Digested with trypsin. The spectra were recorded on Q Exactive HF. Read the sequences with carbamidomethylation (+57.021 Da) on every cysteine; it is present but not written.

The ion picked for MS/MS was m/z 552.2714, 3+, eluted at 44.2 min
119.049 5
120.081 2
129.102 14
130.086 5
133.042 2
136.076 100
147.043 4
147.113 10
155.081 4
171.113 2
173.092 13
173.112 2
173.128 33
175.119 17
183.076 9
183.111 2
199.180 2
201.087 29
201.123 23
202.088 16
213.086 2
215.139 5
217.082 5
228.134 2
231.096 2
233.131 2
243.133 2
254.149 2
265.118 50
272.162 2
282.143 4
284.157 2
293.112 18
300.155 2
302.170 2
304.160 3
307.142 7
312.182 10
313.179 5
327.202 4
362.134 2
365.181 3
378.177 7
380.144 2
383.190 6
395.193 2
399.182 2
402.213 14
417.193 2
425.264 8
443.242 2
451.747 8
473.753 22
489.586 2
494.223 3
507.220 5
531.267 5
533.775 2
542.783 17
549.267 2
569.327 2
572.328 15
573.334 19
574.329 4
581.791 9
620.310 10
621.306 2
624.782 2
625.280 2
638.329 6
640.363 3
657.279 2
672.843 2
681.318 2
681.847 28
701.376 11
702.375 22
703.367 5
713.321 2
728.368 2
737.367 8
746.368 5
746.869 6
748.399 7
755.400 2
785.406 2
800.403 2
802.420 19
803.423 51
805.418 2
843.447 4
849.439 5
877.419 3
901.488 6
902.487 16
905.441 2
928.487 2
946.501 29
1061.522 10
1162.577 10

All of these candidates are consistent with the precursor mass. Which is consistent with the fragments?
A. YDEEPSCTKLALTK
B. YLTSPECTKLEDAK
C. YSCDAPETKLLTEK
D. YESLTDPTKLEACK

D, which is YESLTDPTKLEACK.

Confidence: near certain, 99%
Fragment assignments:
y1: 147.113
y2: 307.142
y3: 378.177
y4: 507.220
y5: 620.310
y6: 748.399
y7: 849.439
y8: 946.501
y8^2+: 473.753
y9: 1061.522
y9^2+: 531.267
y10: 1162.577
y10^2+: 581.791
y11^2+: 638.329
y12^2+: 681.847
y13^2+: 746.368
b2: 293.112
b3: 380.144
y1-H2O: 129.102
y1-NH3: 130.086
y8-H2O: 928.487
y12-H2O^2+: 672.843
y13-H2O^2+: 737.367
b3-H2O: 362.134
a2: 265.118
internal SL-CO: 173.128
internal SL-H2O: 183.111
internal SL: 201.123
internal DP: 213.086
internal LT: 215.139
internal ES: 217.082
internal LE: 243.133
internal SLT-H2O: 284.157
internal SLT: 302.170
internal PTK: 327.202
internal SLTD: 417.193
internal PTKLE: 569.327
internal PTKLEA: 640.363
Imm-C(cam): 133.042
Imm-Y: 136.076
y13^2+ iso1: 746.869
Probably co-isolated: EAVTEFLHR (2+, m/z 551.28): y1 175.119, b2 201.087, b3 300.155, y4 572.328, y6 802.420, y7 901.488